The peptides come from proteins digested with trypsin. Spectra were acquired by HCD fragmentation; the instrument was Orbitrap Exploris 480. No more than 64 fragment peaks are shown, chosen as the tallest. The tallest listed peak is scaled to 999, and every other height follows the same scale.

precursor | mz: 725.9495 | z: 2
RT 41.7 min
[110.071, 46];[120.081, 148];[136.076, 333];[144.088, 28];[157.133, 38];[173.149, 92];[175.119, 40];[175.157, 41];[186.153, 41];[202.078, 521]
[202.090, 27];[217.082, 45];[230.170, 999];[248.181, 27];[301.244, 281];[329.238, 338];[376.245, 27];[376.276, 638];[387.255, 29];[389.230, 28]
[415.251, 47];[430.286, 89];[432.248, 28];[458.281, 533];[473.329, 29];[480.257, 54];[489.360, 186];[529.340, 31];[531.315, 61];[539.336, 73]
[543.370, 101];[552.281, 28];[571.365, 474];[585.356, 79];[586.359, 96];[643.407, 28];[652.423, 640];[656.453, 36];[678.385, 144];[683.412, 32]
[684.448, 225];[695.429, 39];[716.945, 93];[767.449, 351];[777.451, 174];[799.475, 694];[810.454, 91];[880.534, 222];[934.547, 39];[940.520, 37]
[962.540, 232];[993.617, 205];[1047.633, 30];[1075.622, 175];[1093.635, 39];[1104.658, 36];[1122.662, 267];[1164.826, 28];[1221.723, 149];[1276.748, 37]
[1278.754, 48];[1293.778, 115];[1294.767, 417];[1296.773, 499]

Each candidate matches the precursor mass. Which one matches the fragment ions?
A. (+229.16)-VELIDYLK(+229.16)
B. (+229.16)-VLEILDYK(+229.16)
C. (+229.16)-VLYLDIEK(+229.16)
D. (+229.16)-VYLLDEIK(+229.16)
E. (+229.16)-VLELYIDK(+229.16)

A, (+229.16)-VELIDYLK(+229.16).

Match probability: 0.99
Assignments:
230.17 whole tag
799.48 b5
652.42 y3
376.28 y1
458.28 b2
571.37 b3
767.45 y4
329.24 b1
136.08 immonium Y
301.24 a1
1122.66 y7
962.54 b6
684.45 b4
880.53 y5
993.62 y6
489.36 y2
1075.62 b7
543.37 a3
716.95 p-H2O++
430.29 a2
934.55 a6
1104.66 y7-H2O
656.45 a4
1047.63 a7